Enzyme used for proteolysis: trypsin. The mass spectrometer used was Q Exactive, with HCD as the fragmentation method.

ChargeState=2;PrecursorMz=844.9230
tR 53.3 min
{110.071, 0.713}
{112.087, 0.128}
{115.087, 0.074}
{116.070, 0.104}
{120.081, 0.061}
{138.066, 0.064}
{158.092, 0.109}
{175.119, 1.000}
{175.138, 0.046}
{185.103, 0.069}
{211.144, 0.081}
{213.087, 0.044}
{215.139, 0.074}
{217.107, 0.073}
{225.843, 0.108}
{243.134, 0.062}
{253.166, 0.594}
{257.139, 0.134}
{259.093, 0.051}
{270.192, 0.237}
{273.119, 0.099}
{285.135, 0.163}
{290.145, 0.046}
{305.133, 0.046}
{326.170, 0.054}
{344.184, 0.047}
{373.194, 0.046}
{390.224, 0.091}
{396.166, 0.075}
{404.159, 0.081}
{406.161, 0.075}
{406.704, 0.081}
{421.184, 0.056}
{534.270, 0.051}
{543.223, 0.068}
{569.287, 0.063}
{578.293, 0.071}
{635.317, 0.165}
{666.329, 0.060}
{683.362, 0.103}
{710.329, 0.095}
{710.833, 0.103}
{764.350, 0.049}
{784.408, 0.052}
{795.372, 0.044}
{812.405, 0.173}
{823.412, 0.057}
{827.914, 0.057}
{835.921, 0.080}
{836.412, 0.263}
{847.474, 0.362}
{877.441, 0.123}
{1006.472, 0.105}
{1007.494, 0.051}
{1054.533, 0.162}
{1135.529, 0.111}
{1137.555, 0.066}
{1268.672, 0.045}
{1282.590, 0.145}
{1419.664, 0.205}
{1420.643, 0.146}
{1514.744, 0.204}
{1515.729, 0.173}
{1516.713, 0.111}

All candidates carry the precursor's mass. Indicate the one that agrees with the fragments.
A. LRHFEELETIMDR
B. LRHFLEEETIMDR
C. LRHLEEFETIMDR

Answer: A

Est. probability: 99%
Fragment matches:
* 110.071 = H immonium
* 112.087 = R-17 immonium
* 120.081 = F immonium
* 158.092 = y1-17
* 175.119 = y1
* 215.139 = internal TI
* 243.134 = internal EL
* 253.166 = b2-17
* 257.139 = internal HF-28
* 259.093 = internal EE
* 270.192 = b2
* 273.119 = y2-17
* 285.135 = internal HF
* 290.145 = y2
* 326.170 = internal LET-18
* 344.184 = internal LET
* 390.224 = b3-17
* 404.159 = y3-17
* 406.161 = internal FEE
* 406.704 = b6^2+
* 421.184 = y3
* 534.270 = y4
* 543.223 = internal HFEE
* 569.287 = b9-18^2+
* 578.293 = b9^2+
* 635.317 = y5
* 666.329 = b5-17
* 683.362 = b5
* 710.329 = y11^2+
* 710.833 = y11^2+ iso1
* 764.350 = y6
* 784.408 = a6
* 795.372 = b6-17
* 812.405 = b6
* 835.921 = prec-18^2+
* 836.412 = prec-17^2+
* 877.441 = y7
* 1006.472 = y8
* 1054.533 = b8
* 1135.529 = y9
* 1137.555 = b9-18
* 1268.672 = b10
* 1282.590 = y10
* 1419.664 = y11
* 1514.744 = b12